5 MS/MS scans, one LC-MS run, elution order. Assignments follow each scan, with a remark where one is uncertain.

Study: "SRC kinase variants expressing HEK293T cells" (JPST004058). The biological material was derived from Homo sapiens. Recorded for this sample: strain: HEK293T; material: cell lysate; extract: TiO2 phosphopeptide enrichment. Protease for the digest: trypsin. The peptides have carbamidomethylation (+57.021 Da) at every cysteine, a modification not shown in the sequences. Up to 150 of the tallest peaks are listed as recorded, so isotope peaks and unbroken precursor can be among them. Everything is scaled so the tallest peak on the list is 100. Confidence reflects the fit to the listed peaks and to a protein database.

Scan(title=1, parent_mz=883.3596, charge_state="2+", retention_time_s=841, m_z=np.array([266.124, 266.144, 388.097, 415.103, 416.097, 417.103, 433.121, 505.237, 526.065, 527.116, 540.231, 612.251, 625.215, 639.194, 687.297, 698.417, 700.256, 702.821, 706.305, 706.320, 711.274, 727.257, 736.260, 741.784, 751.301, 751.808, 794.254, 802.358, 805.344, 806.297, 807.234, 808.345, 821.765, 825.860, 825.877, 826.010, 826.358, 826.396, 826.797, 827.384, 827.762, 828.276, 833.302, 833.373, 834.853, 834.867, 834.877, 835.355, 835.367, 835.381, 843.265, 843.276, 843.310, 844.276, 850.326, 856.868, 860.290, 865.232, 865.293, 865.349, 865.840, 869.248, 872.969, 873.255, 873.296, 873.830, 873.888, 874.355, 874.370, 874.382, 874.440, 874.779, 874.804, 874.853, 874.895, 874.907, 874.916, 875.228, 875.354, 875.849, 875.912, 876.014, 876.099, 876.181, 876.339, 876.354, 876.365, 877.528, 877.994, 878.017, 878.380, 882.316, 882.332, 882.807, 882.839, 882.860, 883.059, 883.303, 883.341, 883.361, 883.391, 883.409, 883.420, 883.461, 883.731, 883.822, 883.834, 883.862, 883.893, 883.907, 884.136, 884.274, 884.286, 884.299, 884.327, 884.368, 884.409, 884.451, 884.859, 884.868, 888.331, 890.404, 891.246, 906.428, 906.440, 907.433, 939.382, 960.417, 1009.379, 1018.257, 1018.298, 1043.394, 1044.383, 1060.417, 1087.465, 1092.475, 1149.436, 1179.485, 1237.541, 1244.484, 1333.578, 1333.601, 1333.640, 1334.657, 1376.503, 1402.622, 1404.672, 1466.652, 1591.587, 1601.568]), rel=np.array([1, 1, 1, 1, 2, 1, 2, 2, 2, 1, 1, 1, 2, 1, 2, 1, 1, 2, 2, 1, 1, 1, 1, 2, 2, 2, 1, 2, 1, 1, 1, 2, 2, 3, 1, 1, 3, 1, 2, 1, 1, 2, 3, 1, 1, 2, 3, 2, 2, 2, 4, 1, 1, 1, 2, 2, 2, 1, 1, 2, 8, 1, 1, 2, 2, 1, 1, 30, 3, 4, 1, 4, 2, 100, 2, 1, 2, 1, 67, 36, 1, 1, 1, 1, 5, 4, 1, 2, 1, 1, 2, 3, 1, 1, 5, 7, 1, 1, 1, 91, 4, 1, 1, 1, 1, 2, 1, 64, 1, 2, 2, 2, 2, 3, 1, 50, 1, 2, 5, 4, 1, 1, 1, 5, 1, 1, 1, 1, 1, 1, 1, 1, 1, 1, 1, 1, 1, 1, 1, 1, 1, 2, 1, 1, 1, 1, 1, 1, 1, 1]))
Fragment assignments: b2 (266.124), b3-17 (416.097), b3-17 iso1 (417.103), b3 (433.121), y4 (505.237), y6 (706.305), b7-18 (727.257), y14-18(2+) (741.784), y7-17 (802.358), b8-17 (843.265), b8 (860.290), precursor-18(2+) (874.355), precursor-17(2+) (874.853), precursor(2+) (883.361), y8 (906.428), y8 iso1 (907.433), b10-17 (1043.394), b10 (1060.417), y10 (1092.475), y13 (1333.601), b13 (1376.503), y14-98 (1402.622), b15 (1591.587)
Possible peptides:
#1 QHS[+79.9663]PGSADSLSNDSQR (90%)

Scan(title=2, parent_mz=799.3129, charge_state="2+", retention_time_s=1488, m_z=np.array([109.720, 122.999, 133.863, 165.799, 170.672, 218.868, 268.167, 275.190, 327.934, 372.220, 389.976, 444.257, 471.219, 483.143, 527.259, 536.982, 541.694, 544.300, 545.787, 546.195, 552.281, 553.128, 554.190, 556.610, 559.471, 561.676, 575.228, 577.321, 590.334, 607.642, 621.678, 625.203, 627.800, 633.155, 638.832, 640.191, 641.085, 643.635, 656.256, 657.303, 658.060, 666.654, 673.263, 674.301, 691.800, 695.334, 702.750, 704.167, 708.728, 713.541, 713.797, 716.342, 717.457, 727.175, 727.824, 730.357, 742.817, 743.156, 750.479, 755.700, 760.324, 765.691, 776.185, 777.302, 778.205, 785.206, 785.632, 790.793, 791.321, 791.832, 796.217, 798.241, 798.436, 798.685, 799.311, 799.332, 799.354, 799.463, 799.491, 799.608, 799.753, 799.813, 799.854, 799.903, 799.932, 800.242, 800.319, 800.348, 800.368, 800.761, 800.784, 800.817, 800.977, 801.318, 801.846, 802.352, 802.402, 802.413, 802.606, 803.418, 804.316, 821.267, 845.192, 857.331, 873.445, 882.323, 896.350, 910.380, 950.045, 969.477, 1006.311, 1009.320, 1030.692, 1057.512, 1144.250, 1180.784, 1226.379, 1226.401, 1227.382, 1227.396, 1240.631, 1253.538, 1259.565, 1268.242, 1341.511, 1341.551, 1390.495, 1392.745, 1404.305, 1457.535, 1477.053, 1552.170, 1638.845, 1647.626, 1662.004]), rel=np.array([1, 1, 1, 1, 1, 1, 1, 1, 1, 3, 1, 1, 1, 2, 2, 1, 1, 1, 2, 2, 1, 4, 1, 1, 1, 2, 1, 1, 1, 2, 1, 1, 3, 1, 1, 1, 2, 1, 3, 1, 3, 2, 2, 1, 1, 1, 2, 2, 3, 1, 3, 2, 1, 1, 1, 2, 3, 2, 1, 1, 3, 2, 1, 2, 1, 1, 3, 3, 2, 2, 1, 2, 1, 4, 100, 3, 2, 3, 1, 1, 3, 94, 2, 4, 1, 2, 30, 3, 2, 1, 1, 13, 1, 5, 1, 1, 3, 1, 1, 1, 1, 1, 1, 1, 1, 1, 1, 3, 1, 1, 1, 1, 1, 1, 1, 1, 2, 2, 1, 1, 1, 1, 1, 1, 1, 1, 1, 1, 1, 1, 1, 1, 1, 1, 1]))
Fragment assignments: y3 (372.220), y5 (590.334), b5-18 (778.205), precursor-17(2+) (790.793), b5 (796.217), precursor(2+) (799.311), y7 (802.413), y7 iso1 (803.418), b9 (1226.401), b9 iso1 (1227.396), y10 (1253.538)
Possible peptides:
#1 TY[+79.9663]HAY[+79.9663]PDFAPQK (85%)

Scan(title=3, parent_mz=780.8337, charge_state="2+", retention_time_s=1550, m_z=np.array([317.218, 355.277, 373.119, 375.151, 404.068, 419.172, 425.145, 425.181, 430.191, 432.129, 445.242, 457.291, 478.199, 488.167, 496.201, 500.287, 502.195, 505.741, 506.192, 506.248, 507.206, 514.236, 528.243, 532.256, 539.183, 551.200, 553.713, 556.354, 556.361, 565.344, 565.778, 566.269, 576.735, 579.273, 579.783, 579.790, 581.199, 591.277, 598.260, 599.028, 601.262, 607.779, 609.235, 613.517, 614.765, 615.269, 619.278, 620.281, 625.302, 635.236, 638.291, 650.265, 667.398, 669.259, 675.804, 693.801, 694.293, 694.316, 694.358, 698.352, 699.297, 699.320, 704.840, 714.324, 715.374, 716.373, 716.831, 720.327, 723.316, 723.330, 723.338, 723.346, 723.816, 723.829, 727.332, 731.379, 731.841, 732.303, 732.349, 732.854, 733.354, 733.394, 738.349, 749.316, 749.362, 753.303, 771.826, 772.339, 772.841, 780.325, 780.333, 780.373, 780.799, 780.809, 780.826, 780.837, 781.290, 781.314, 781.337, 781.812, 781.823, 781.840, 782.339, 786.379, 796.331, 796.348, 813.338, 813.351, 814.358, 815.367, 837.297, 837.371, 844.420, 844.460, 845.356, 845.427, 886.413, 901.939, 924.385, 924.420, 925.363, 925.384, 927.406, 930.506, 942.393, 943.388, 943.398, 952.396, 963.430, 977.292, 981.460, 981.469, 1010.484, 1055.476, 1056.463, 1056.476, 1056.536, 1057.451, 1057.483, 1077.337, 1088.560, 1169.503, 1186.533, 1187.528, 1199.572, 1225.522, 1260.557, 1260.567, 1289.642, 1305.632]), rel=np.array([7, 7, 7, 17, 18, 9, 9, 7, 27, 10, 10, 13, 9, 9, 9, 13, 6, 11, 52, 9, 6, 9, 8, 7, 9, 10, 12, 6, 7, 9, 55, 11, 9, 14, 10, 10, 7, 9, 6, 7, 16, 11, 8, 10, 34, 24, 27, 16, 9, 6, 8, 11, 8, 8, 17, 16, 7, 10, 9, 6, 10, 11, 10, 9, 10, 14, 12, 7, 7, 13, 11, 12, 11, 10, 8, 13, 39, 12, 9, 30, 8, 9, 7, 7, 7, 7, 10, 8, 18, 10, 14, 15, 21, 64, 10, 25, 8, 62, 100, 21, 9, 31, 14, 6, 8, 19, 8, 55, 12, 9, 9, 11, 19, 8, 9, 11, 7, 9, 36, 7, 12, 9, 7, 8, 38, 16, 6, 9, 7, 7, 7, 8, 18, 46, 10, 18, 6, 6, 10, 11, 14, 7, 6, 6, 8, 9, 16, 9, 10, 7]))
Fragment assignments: y3 (317.218), b4 (375.151), a5 (478.199), y5-98 (500.287), b5 (506.192), y9(2+) (528.243), a6 (591.277), y5 (598.260), b6-18 (601.262), b6 (619.278), b6 iso1 (620.281), y12(2+) (693.801), y7-98 (715.374), precursor-98(2+) (731.841), precursor-98(2+) iso1 (732.349), precursor-18(2+) (771.826), precursor(2+) (780.837), y7-17 (796.331), y7 (813.351), y7 iso1 (814.358), y7 iso2 (815.367), y8-98 (844.420), y8-98 iso1 (845.427), y8-18 (924.385), y8-17 (925.363), y8-18 iso1 (925.384), y8 (942.393), y8 iso1 (943.398), y9 (1055.476), y9 iso1 (1056.476), y9 iso2 (1057.483)
Possible peptides:
#1 SSAEMIENTNS[+79.9663]LGK (90%)
#2 SSAEMIENT[+79.9663]NSLGK (5%)

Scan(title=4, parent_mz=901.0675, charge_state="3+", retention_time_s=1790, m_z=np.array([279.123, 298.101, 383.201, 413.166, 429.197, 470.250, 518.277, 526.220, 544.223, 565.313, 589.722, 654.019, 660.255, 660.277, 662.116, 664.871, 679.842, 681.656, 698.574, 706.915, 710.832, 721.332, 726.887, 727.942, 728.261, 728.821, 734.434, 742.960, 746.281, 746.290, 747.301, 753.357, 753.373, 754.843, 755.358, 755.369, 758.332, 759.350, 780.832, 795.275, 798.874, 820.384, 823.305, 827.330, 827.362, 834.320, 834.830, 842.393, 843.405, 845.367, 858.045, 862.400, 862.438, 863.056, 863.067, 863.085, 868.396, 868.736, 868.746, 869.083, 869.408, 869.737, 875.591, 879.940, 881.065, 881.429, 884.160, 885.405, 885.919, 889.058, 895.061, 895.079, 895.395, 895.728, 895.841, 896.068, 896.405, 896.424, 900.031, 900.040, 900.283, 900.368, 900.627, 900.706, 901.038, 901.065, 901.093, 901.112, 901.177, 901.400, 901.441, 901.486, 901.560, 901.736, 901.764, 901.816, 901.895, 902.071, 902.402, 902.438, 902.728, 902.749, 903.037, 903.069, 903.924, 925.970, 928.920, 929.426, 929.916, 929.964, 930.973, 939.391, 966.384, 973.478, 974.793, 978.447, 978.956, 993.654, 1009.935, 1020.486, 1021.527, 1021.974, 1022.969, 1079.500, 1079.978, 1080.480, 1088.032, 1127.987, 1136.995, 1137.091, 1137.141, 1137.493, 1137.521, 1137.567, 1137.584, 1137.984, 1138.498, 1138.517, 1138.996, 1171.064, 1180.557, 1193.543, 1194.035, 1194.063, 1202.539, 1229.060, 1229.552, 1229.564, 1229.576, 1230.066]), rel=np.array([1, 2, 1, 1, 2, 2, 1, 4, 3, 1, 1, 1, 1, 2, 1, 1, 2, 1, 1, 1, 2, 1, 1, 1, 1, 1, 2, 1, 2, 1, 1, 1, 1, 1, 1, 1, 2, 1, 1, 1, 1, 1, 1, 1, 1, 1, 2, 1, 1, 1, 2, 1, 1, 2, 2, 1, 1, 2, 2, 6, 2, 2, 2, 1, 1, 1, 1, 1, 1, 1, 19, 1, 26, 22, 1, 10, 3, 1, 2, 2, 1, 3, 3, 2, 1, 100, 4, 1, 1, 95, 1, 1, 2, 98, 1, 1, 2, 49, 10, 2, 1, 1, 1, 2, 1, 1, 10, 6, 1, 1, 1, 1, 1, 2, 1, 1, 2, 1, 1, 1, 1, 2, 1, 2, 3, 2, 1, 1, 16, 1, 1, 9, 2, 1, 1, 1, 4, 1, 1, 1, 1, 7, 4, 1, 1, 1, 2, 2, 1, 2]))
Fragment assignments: b3-18 (298.101), b4 (429.197), b5-18 (526.220), b5 (544.223), b7-18 (728.261), b7 (746.281), y6 (753.373), y13(2+) (754.843), b8-18 (827.330), b16(2+) (834.320), b8 (845.367), y24(3+) (858.045), precursor-98(3+) (868.396), precursor-98(3+) iso1 (868.736), y17-98(2+) (879.940), y16(2+) (885.405), precursor-18(3+) (895.061), precursor-18(3+) iso1 (895.395), precursor-18(3+) iso2 (895.728), precursor-18(3+) iso3 (896.068), precursor(3+) (901.065), y17(2+) (928.920), y17(2+) iso1 (929.426), b18(2+) (939.391), y18(2+) (978.447), y18(2+) iso1 (978.956), y19(2+) (1021.974), y20(2+) (1079.500), y21-18(2+) (1127.987), y21(2+) (1136.995), y21(2+) iso1 (1137.493), y22(2+) (1193.543), y22(2+) iso1 (1194.035), y23(2+) (1229.060), y23(2+) iso1 (1229.552), y23(2+) iso1 (1229.564), y23(2+) iso2 (1230.066)
Possible peptides:
#1 EDALDDSVSSSSVHAS[+79.9663]PLASS[+79.9663]PVRK (55%)
#2 EDALDDSVSSSSVHAS[+79.9663]PLAS[+79.9663]SPVRK (20%)
#3 EDALDDSVSSSSVHASPLAS[+79.9663]S[+79.9663]PVRK (5%)

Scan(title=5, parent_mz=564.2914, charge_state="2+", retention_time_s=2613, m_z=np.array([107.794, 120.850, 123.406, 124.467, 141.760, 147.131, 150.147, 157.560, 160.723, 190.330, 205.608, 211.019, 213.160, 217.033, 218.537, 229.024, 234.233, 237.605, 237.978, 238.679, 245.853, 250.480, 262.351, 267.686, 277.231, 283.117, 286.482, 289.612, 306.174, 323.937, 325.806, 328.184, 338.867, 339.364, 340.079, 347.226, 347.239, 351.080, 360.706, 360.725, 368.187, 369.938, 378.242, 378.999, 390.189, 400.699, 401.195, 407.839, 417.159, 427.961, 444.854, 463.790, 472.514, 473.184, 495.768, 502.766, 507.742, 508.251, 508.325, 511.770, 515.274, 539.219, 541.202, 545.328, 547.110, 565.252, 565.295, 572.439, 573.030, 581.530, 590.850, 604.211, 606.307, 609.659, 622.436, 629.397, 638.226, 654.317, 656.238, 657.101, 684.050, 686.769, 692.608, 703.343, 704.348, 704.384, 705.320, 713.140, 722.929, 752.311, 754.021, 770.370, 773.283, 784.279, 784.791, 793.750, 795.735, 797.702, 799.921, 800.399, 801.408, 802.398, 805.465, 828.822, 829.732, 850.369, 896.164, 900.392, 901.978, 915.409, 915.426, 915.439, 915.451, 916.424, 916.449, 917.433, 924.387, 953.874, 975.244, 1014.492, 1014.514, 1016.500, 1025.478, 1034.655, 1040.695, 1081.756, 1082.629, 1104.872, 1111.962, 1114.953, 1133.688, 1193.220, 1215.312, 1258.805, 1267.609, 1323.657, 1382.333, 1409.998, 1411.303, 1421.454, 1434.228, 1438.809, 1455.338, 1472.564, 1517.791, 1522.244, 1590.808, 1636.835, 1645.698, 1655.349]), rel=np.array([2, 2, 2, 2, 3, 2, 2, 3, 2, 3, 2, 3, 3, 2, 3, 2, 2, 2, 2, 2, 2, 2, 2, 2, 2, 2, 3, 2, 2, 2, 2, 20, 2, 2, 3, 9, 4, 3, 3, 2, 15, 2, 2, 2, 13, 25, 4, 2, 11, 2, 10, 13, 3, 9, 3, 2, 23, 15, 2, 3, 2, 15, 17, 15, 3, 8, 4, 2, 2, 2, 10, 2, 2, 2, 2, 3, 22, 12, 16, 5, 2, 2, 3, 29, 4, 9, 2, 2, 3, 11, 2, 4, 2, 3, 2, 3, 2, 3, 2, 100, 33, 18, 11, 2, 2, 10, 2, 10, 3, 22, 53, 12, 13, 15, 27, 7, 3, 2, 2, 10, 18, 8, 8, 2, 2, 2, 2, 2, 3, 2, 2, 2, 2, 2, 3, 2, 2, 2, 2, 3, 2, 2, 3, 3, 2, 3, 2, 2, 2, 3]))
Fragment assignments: b2 (213.160), b3 (328.184), y3 (347.226), y6(2+) (400.699), y8(2+) (507.742), internal PLY[+79.9663]S (541.202), y5 (703.343), y5 iso1 (704.348), y6 (800.399), y6 iso1 (801.408), b7-18 (850.369), y7 (915.426), y7 iso1 (916.424), y7 iso2 (917.433), y8 (1014.492)
Possible peptides:
#1 LVDPLY[+79.9663]SIK (99%)